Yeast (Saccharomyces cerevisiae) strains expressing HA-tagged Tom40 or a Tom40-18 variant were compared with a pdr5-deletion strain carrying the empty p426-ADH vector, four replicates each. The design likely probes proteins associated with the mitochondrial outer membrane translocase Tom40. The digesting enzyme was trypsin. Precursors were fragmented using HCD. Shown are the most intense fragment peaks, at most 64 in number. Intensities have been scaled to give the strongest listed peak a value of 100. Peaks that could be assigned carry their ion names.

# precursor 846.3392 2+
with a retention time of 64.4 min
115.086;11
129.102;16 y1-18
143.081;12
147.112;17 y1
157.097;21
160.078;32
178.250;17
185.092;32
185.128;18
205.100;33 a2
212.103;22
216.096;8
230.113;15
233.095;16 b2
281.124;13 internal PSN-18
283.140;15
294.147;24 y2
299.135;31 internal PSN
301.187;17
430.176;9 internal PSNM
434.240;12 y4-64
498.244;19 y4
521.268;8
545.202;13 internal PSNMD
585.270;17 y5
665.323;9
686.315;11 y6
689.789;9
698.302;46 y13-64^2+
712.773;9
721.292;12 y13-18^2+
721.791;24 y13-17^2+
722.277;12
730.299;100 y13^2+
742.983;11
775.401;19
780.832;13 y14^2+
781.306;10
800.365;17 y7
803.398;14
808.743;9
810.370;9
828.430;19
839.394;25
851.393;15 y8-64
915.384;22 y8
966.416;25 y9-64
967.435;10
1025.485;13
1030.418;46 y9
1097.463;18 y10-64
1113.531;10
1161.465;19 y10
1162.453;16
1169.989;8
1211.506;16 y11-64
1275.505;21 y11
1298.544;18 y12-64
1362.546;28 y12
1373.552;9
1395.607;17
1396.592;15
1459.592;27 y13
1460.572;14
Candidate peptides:
* MTPSNMDDNTSGFM(+15.99)K	99%
Modifications: oxidation on M14
Error: +0.1 ppm
Share of listed intensity explained: 58%
Backbone bonds with an ion: 13 of 14
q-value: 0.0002
Precursor neutral mass: 1690.664 Da